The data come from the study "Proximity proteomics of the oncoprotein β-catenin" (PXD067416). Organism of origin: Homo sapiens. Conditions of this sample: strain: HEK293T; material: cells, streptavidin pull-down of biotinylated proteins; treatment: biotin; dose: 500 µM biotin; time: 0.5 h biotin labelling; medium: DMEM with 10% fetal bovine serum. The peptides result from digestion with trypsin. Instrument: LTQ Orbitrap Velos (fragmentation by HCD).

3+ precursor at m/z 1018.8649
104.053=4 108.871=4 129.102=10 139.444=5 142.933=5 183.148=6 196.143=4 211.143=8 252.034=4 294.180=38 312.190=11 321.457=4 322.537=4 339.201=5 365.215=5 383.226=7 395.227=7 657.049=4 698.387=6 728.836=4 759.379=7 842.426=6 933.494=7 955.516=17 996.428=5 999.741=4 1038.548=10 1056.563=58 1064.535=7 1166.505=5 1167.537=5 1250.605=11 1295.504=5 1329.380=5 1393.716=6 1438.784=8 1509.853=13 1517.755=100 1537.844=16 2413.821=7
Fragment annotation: 104.053: M immonium; 183.148: int(PL-CO); 211.143: int(PL); 294.180: int(ITP-H2O); 312.190: int(ITP); 383.226: int(PLTA); 759.379: y14++; 842.426: b8; 933.494: y8; 955.516: b9; 1038.548: b10-H2O; 1056.563: b10; 1064.535: y9; 1250.605: y11; 1438.784: b14; 1509.853: a15; 1517.755: y14; 1537.844: b15
Best match: [Acetyl]-ATRVEVGSITPLTAVPGLGEMGKEETLTR (prob. 90%)
Theoretical neutral mass: 3053.6067 Da
Precursor error: -11.1 ppm
Bond coverage: 8 of 28
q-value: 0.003
Taxon: Homo sapiens